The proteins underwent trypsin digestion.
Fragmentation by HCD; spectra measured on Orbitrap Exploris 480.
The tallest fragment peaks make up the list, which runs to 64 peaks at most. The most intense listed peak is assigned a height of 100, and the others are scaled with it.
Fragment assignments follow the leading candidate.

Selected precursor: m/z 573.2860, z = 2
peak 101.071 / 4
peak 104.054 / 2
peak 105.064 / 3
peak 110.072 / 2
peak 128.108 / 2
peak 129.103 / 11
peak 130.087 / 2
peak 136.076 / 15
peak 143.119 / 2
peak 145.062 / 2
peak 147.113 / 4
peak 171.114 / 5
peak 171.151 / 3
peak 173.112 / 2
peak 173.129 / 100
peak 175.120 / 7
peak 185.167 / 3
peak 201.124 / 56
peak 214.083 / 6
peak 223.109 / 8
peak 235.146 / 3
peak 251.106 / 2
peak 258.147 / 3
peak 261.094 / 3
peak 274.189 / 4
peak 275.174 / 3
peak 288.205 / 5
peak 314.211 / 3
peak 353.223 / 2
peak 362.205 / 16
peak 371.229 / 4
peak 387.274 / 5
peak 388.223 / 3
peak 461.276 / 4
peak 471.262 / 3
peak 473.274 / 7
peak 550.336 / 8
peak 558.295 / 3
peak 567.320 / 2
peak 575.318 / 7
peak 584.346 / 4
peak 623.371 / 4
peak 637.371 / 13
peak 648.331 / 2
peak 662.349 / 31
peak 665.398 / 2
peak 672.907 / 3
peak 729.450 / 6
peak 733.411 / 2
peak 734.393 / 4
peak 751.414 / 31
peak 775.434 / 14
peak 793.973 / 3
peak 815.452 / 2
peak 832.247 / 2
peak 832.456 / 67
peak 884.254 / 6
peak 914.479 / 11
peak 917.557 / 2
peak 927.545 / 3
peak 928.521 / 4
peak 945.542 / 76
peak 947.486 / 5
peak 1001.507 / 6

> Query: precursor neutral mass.
It comes to 1144.557 Da, via (m/z − 1.00728) × 2.

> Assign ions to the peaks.
y1 = 175.120, y2 = 274.189, y3 = 387.274, y4 = 550.336, y5 = 637.371, y6 = 751.414, y7 = 914.479, y8 = 1001.507, b2 = 145.062, y6-H2O = 733.411, y6-NH3 = 734.393, b3-H2O = 214.083, immonium Y = 136.076

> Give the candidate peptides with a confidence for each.
GSSYNSYLVR 99%
Further peaks fit a co-eluting peptide: TVLGLSNVSQK, 2+, precursor 573.33. Ions: y1 = 147.113, b2 = 201.124, y2 = 275.174, b3 = 314.211, y3 = 362.205, b4 = 371.229, y4 = 461.276, y5 = 575.318, y6 = 662.349, y7 = 775.434, y8 = 832.456, y9 = 945.542